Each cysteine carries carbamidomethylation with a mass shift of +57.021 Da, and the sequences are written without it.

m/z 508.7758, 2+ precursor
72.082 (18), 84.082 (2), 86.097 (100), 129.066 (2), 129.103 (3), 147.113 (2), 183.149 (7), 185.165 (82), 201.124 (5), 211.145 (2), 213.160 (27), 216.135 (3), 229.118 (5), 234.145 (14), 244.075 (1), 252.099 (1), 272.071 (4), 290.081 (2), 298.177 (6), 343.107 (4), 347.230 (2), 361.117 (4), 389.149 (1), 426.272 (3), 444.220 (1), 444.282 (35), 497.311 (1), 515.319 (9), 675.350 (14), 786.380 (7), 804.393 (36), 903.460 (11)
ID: IVECAPISK
Posterior probability: 99%
Modifications: only the fixed ones; Calculated monoisotopic mass: 1015.5372 Da; Bonds covered: 8 of 8; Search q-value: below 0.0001; Source protein: Small ribosomal subunit protein uS17 (rpsQ, A1B036); Residues whose order the peaks leave open: none
Peak identities:
72.082	imm(V)
84.082	imm(K-NH3)
86.097	imm(L/I)
129.103	y1-H2O
147.113	y1
183.149	int PI-CO
185.165	a2
201.124	int IS
211.145	int PI
213.160	b2
216.135	y2-H2O
229.118	int VE
234.145	y2
272.071	int EC-H2O
290.081	int EC
298.177	int PIS
343.107	int ECA-H2O
347.230	y3
361.117	int ECA
389.149	int VEC
426.272	y4-H2O
444.282	y4
497.311	y5-H2O
515.319	y5
675.350	y6
786.380	y7-H2O
804.393	y7
903.460	y8

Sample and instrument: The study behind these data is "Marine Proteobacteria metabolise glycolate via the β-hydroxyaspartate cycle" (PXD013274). Sampled organism(s): Paracoccus denitrificans PD1222. Conditions of this sample: strain: PD1222; material: cells; time: mid-exponential phase; extract: SDS lysate, tryptic peptides (SP3). Peptides were generated by digestion with trypsin. Acquisition instrument: Q Exactive.